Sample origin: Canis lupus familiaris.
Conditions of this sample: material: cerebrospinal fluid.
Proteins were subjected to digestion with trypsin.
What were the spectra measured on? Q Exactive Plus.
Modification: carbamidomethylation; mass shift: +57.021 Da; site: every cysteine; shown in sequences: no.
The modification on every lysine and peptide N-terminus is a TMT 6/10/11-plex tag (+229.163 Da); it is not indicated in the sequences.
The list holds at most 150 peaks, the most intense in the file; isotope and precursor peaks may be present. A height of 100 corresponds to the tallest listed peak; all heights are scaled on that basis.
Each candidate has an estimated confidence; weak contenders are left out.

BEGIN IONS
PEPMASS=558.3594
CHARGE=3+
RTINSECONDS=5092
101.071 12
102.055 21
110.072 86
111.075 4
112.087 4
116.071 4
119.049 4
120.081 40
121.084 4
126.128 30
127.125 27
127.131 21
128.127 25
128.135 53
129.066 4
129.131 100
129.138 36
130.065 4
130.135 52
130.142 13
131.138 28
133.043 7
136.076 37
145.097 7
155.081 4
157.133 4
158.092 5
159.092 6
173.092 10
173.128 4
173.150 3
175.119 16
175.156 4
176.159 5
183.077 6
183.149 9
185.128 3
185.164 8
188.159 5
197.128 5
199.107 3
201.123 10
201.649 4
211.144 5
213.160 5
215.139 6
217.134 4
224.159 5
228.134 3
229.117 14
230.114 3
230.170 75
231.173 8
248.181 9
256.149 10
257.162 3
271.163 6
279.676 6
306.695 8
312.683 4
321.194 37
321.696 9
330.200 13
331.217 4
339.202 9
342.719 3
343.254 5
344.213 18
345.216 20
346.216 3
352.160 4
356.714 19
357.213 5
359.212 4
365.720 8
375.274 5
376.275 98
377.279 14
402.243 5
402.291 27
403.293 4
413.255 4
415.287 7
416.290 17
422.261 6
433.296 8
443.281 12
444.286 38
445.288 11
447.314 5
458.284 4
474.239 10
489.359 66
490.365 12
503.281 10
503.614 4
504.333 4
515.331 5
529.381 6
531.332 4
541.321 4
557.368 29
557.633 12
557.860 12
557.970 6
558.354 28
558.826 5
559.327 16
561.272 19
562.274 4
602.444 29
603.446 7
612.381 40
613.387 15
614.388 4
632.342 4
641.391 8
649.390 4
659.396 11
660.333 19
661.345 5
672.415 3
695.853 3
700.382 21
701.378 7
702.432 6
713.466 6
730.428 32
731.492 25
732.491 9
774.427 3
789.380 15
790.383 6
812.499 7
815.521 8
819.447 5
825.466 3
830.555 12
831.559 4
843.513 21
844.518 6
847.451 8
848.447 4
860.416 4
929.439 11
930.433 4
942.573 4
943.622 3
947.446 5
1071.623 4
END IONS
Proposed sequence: ALCRLVELLK
Confidence: 90%
Also possible: nothing close
Elemental formula: C70[13C]8H139N17[15N]2O18S | Calculated mass: 1672.0475 Da | Precursor error: +5.3 ppm | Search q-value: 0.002 | Source protein: WASH complex subunit 4 (WASHC4, A0A8C0PXD2) | Position in protein: 476-485 | Order not fixed by the main ion series: A1-R4
Peak assignments:
Imm-E	102.055
Imm-R-NH3	112.087
tag reporter	126.128
tag reporter	127.125
tag reporter	127.131
tag reporter	128.127
tag reporter	128.135
tag reporter	129.131
tag reporter	129.138
tag reporter	130.135
tag reporter	130.142
tag reporter	131.138
Imm-C(cam)	133.043
tag ion	230.170
tag ion iso1	231.173
b4-H2O^2	356.714
b4-H2O^2 iso1	357.213
b4^2	365.720
y1	376.275
y1 iso1	377.279
b5-H2O^2	413.255
b5^2	422.261
y2	489.359
y2 iso1	490.365
precursor^3	558.354
y3	602.444
y3 iso1	603.446
b9^2	649.390
a4	702.432
y4-H2O	713.466
b4	730.428
y4	731.492
y4 iso1	732.491
y5	830.555
y5 iso1	831.559
b5	843.513
b5 iso1	844.518
b6	942.573
b7	1071.623